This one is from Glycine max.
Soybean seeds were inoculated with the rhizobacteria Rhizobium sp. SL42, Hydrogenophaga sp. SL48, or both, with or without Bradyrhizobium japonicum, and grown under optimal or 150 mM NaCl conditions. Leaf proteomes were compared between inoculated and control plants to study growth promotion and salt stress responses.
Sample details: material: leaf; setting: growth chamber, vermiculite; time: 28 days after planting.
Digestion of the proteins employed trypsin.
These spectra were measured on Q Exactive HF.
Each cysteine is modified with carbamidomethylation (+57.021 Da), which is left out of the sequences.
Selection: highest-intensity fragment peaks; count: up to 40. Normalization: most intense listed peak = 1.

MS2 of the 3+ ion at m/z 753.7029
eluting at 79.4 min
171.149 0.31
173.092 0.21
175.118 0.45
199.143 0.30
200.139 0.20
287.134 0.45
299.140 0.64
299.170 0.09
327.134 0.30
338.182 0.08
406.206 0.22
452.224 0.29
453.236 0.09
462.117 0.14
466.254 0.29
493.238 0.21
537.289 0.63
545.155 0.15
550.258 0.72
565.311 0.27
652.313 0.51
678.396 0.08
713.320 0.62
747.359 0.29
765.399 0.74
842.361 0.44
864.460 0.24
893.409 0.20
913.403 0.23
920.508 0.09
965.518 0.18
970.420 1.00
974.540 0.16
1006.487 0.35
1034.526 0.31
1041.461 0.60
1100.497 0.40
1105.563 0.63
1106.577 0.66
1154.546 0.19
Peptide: YKAEGQDTIVLAGAEYGSGSSR (secure)
Modifications: none; Formula: C96H151N27O36; Mass error: +2.4 ppm; Explained intensity: 43%; Precursor neutral mass: 2258.087 Da; Residues the ladder does not order: Y1-T8, G19-S21
Explained peaks: 970.420 = y10; 550.258 = y6; 1105.563 = b10; 713.320 = y7; 1041.461 = y11; 175.118 = y1; 842.361 = y8; 1006.487 = b9; 913.403 = y9; 406.206 = y4; 493.238 = y5; 893.409 = b8; 200.139 = internal KA; 1154.546 = y12